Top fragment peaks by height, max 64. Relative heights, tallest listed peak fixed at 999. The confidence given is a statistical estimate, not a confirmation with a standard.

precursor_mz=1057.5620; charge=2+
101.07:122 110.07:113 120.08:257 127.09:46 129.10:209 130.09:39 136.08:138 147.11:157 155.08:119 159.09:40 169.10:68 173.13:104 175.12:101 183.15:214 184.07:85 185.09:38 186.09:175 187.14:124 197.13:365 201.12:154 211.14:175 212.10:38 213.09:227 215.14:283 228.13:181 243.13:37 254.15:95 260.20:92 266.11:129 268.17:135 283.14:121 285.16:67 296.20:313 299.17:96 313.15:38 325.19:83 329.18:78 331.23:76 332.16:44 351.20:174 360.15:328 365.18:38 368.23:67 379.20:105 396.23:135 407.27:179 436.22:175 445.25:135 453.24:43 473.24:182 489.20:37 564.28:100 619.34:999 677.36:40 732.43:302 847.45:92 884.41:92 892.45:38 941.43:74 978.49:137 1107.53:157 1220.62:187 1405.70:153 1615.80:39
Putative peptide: ITVQGPLGQLEMDIPDFIK
P(correct): 0.99
Alternatives: none
Mods: none | Elemental formula: C96H156N22O29S | Monoisotopic mass: 2113.1129 Da | Share of listed intensity explained: 75% | Order not fixed by the main ion series: I1-T2, V3-L7, G8-Q9, P15-D16
Fragment matches:
y1	147.11
y2	260.20
y3	407.27
y5	619.34
y6	732.43
y7	847.45
y8	978.49
y9	1107.53
y10	1220.62
y12	1405.70
b2	215.14
y1-H2O	129.10
y1-NH3	130.09
y16-NH3++	892.45
b2-H2O	197.13
b3-H2O	296.20
a2	187.14
int GP-CO	127.09
int GP	155.08
int TV-CO	173.13
int PL-CO	183.15
int PD-CO	185.09
int QG	186.09
int TV	201.12
int PL	211.14
int PD	213.09
int VQ	228.13
int LE	243.13
int GPL	268.17
int QGP	283.14
int LGQ	299.17
int GPLG	325.19
int TVQ	329.18
int PDF	360.15
int IPDF	473.24
int LEMD	489.20
immonium Q	101.07
immonium F	120.08

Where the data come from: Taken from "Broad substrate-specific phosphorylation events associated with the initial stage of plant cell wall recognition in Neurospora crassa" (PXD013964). Species: Neurospora crassa. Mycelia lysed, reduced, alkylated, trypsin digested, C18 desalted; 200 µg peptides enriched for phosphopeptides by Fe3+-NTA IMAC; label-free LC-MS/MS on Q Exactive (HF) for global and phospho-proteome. Sample details: strain: FGSC 2489; genotype: wild type; medium: Vogel's salts, pre-grown on 2% sucrose; treatment: glucomannodextrins; dose: 2 mM; time: 2 minute. The peptides come from proteins digested with trypsin.